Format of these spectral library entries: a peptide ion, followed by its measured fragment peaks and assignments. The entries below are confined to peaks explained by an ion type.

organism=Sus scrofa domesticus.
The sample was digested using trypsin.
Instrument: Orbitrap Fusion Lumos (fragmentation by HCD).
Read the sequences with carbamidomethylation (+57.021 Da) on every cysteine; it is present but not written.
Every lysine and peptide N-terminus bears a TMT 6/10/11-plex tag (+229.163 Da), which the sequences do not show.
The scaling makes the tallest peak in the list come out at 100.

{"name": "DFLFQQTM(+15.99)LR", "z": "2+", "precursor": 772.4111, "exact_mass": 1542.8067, "Mz": [120.081,158.092,175.119,230.170,271.176,288.203,345.197,464.271,492.266,577.355,605.350,724.423,728.405,740.411,752.418,852.482,875.473,880.476,988.556,1008.535,1135.625], "i": [19,11,40,57,12,16,92,30,59,21,100,23,11,62,66,19,21,50,15,14,47], "assignment": ["imm(F)","y1-NH3","y1","intact tag","y2-NH3","y2","b1","a2","b2","a3","b3","a4","y6-CH4SO","parent-CH4SO^2","b4","a5","y7-CH4SO","b5","y8-CH4SO","b6","y9-CH4SO"]}
Match probability: 99%

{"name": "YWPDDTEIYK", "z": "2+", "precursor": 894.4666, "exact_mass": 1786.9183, "Mz": [136.076,159.091,213.087,230.170,231.097,328.113,365.238,376.276,393.233,429.161,539.339,551.318,558.203,579.313,652.423,671.287,781.464,791.391,882.512,906.419,997.538,1136.508,1137.512,1209.617], "i": [7,6,4,100,2,9,29,24,48,4,19,12,9,12,8,3,3,4,5,6,3,3,3,3], "assignment": ["imm(Y)","imm(W)","int(PD)","intact tag","int(TE)","int(PDD)","a1","y1","b1","int(PDDT)","y2","a2","int(PDDTE)","b2","y3","int(PDDTEI)","y4","b4","y5","b5","y6","b7","b7 M+1","y8"]}
Match probability: 99%

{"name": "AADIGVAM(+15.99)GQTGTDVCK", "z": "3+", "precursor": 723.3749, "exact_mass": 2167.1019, "Mz": [230.170,301.207,376.276,487.271,536.306,600.355,635.374,657.376,728.449,750.402,756.445,827.481], "i": [100,17,25,37,24,10,15,65,18,10,28,18], "assignment": ["intact tag","b1","y1","b3","y2","b4","y3","b5","a6","y4","b6","b7"]}
Match probability: 99%

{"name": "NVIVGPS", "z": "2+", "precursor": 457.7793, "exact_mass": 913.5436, "Mz": [155.081,185.092,203.102,230.170,242.113,260.124,316.218,344.213,415.287,443.282,528.371,539.339,556.365,627.439,655.434,712.455], "i": [10,3,39,14,10,7,7,61,43,100,10,1,54,3,9,5], "assignment": ["int(GP)","y2-H2O","y2","intact tag","y3-H2O","y3","a1","b1","a2","b2","a3","b3-NH3","b3","a4","b4","b5"]}
Match probability: 98%

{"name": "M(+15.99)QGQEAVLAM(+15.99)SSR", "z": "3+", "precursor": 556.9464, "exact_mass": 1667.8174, "Mz": [175.119,230.170,245.124,262.150,349.182,377.205,432.220,441.265,496.217,498.287,503.257,505.264,545.259,562.285,567.255,616.340,626.346,680.338,690.344,715.408,755.388,779.407,786.445,819.386,826.424,890.423,915.488], "i": [20,61,10,13,18,39,21,12,14,18,82,31,11,41,39,100,22,38,44,48,42,15,27,40,31,36,13], "assignment": ["y1","intact tag","y2-NH3","y2","y3","b1","y4-CH4SO","b2-CH4SO","y4","b3-CH4SO","y5-CH4SO","b2","b3-NH3","b3","y5","y6-CH4SO","b4-CH4SO","y6","b4","y7-CH4SO","b5-CH4SO","y7","y8-CH4SO","b5","b6-CH4SO","b6","y9-CH4SO"]}
Match probability: 99%